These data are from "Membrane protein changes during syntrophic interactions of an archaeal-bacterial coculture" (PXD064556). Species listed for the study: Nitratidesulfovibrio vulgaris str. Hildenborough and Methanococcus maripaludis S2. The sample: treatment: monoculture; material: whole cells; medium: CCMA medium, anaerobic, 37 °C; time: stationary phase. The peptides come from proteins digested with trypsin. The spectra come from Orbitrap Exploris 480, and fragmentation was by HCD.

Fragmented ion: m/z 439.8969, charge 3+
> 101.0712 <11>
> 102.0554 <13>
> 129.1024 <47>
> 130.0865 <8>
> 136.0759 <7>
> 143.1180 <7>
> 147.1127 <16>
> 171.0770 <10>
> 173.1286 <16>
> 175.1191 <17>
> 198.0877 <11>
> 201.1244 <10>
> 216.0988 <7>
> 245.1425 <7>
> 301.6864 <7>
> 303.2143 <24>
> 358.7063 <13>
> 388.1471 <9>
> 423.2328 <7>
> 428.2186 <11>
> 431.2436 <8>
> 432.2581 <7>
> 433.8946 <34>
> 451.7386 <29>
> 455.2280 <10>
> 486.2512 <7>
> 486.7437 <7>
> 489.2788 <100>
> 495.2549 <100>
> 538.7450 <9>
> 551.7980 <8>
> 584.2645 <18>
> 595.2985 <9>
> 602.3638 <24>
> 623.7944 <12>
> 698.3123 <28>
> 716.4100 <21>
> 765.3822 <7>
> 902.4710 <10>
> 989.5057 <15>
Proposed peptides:
* QSISGENIGEKR, 99%
Modifications: none | Elemental formula: C53H92N18O21 | Error: +0.3 ppm | Bond coverage: 10 of 11 | Protein: Polyferredoxin (ehaP, Q6LX89) | Precursor neutral mass: 1316.669 Da
Assigned peaks: 101.0712 a1, 102.0554 immonium E, 173.1286 internal SI-CO, 175.1191 y1, 198.0877 b2-H2O, 201.1244 internal SI, 216.0988 b2, 245.1425 y4^2, 301.6864 y5^2, 303.2143 y2, 358.7063 y6^2, 388.1471 internal SGEN, 423.2328 y7^2, 432.2581 y3, 433.8946 p-H2O^3, 451.7386 y8^2, 455.2280 b5-H2O, 486.2512 y9-H2O^2, 486.7437 y9-NH3^2, 489.2788 y4, 495.2549 y9^2, 551.7980 y10^2, 584.2645 b6-H2O, 602.3638 y5, 698.3123 b7-H2O, 716.4100 y6, 902.4710 y8, 989.5057 y9